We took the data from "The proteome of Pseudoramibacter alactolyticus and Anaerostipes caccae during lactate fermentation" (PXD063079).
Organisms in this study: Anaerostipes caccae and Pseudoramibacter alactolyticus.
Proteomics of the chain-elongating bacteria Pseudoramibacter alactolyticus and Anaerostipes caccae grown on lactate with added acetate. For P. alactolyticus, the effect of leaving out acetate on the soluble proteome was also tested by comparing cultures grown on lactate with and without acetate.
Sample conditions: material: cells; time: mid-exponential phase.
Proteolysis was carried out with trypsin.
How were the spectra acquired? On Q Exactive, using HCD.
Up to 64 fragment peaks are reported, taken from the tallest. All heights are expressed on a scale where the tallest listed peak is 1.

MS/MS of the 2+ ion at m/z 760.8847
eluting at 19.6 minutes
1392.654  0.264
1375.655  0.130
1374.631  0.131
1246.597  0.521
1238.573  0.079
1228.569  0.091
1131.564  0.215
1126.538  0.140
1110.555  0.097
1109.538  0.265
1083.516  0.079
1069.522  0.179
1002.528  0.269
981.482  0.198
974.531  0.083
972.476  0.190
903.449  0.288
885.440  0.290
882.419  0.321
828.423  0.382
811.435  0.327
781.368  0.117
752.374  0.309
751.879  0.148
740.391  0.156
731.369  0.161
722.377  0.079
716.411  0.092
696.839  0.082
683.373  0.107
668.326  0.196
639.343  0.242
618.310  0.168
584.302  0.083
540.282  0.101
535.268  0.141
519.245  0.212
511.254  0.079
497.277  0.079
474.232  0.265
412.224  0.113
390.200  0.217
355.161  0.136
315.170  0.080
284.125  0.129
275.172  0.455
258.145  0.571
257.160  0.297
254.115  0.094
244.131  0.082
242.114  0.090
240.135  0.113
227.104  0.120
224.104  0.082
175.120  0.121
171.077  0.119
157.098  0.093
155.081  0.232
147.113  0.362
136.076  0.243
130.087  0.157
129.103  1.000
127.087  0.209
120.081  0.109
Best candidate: KGPEGAVTYVEDQK - 99%
Modifications: none
Elemental formula: C66H105N17O24
Theoretical neutral mass: 1519.7518 Da
Precursor error: +2.0 ppm
Bond coverage: 12 of 13
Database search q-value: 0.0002
Protein: Electron transfer flavoprotein FAD-binding domain protein (etfA, B0MCR0)
Residues: 48-61
Protein's organism: Anaerostipes caccae
Observed mass: 1519.755 Da
Order taken from the database: G5-A6
Peak identities:
1392.654  0.264 = y13
1375.655  0.130 = y13-NH3
1374.631  0.131 = b13
1246.597  0.521 = b12
1238.573  0.079 = y11
1228.569  0.091 = b12-H2O
1131.564  0.215 = b11
1126.538  0.140 = ?
1110.555  0.097 = ?
1109.538  0.265 = y10
1083.516  0.079 = ?
1069.522  0.179 = ?
1002.528  0.269 = b10
981.482  0.198 = y8
974.531  0.083 = a10
972.476  0.190 = ?
903.449  0.288 = b9
885.440  0.290 = b9-H2O
882.419  0.321 = y7
828.423  0.382 = ?
811.435  0.327 = ?
781.368  0.117 = y6
752.374  0.309 = precursor-NH3^2+
751.879  0.148 = precursor-H2O^2+
740.391  0.156 = b8
731.369  0.161 = ?
722.377  0.079 = b8-H2O
716.411  0.092 = ?
696.839  0.082 = y13^2+
683.373  0.107 = ?
668.326  0.196 = y12^2+
639.343  0.242 = b7
618.310  0.168 = y5
584.302  0.083 = ?
540.282  0.101 = b6
535.268  0.141 = ?
519.245  0.212 = y4
511.254  0.079 = ?
497.277  0.079 = ?
474.232  0.265 = ?
412.224  0.113 = b4
390.200  0.217 = y3
355.161  0.136 = int PEGA
315.170  0.080 = ?
284.125  0.129 = int GPE
275.172  0.455 = y2
258.145  0.571 = y2-NH3
257.160  0.297 = y2-H2O
254.115  0.094 = ?
244.131  0.082 = ?
242.114  0.090 = ?
240.135  0.113 = ?
227.104  0.120 = int PE
224.104  0.082 = ?
175.120  0.121 = ?
171.077  0.119 = ?
157.098  0.093 = ?
155.081  0.232 = int GP
147.113  0.362 = y1
136.076  0.243 = Y immonium
130.087  0.157 = y1-NH3
129.103  1.000 = y1-H2O
127.087  0.209 = int GP-CO
120.081  0.109 = ?